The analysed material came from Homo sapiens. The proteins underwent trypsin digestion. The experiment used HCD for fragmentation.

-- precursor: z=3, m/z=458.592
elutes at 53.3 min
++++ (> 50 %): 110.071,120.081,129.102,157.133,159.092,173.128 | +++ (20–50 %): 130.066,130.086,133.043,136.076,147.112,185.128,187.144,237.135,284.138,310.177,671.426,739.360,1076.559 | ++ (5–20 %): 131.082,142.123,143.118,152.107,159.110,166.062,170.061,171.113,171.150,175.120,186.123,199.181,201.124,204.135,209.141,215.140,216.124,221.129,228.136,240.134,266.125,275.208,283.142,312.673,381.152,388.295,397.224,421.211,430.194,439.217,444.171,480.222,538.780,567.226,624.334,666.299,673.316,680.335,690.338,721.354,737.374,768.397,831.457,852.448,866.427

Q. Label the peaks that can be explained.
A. {"y1 +K": 147.112, "y2 +K": 275.208, "y3 +L": 388.295, "y5 +PW": 671.426, "y6 +C(cam)": 831.457, "y9 +GST": 1076.559, "y9²⁺": 538.780, "b2 +LA": 185.128, "y1-H2O": 129.102, "y1-NH3": 130.086, "a2": 157.133, "int. PWL": 397.224, "int. C(cam)PW": 444.171, "immonium C(cam)": 133.043, "immonium W": 159.092}

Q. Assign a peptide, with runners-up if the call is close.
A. LAIGSTC(cam)PWLKK 0.99